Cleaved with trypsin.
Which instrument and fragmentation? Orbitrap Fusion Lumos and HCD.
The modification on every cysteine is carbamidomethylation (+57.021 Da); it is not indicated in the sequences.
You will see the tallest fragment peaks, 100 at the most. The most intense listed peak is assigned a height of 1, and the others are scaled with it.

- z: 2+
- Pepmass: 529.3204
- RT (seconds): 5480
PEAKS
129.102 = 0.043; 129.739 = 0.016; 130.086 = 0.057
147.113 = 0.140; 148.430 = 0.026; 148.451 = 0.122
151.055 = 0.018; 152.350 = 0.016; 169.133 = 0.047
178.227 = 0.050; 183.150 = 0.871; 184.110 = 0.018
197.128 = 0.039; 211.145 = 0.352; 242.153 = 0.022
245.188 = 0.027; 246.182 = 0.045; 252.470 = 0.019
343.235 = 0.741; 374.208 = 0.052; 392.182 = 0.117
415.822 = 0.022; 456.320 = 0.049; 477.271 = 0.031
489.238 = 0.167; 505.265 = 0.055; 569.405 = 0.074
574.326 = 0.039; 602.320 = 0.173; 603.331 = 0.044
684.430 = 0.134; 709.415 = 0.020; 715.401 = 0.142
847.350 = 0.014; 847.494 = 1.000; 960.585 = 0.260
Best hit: PIYDLIPVK (99%)
Modifications: none
Molecular formula: C52H84N10O13
Error: +4.1 ppm
Share of listed intensity explained: 91%
Backbone bonds with an ion: 8 of 8
Precursor neutral mass: 1056.626 Da
Specificity: one end was not made by the enzyme
Residues whose order the peaks leave open: none
Labelled peaks:
147.113: y(1)
246.182: y(2)
343.235: y(3)
456.320: y(4)
569.405: y(5)
684.430: y(6)
847.494: y(7)
960.585: y(8)
211.145: b(2)
374.208: b(3)
489.238: b(4)
602.320: b(5)
715.401: b(6)
129.102: y(1)-H2O
130.086: y(1)-NH3
183.150: a(2)
574.326: a(5)
169.133: int PV-CO
197.128: int PV
392.182: int IYD
505.265: int IYDL